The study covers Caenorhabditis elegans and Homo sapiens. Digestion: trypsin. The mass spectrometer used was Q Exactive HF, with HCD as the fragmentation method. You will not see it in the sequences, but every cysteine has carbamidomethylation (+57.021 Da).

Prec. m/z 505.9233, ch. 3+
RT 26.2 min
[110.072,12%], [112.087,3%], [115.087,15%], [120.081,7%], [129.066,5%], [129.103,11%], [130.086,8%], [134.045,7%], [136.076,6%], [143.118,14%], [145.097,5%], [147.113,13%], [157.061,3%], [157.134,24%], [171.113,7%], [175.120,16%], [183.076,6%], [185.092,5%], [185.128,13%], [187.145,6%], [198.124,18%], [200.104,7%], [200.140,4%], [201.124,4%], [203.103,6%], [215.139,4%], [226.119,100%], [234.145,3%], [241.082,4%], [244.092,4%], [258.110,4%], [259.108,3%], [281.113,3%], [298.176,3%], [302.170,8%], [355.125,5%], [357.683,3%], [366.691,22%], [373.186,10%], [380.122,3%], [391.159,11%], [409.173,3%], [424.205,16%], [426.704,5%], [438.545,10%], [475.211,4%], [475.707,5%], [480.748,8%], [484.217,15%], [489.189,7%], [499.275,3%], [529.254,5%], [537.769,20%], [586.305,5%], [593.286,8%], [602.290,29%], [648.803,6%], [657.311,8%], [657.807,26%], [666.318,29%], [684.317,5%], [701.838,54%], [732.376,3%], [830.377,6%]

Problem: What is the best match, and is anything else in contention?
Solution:
- IAQENIDESGRQR (confidence 99%)

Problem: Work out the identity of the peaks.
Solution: 112.09 immonium R-NH3, 157.13 a2+, 175.12 y1+, 185.13 b2+, 200.10 AQ internal, 244.09 EN internal, 258.11 QE internal, 302.17 y5++, 357.68 y6-H2O++, 366.69 y6++, 424.21 y7++, 480.75 y8++, 499.28 y4-NH3+, 529.25 y9-NH3++, 537.77 y9++, 586.31 y5-NH3+, 593.29 y10-H2O++, 602.29 y10++, 657.31 y11-H2O++, 657.81 y11-NH3++, 666.32 y11++, 701.84 y12++, 732.38 y6+, 830.38 y7-NH3+

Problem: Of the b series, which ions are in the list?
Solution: b2.

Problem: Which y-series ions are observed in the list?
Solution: y1, y5, y6, y7, y8, y9, y10, y11 and y12.

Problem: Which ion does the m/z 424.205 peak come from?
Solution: The peak at m/z 424.205 comes from y7++, that is, the last 7 residues (DESGRQR), charge 2+.

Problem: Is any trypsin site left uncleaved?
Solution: The missed-cleavage count is 1, with no cut after R11.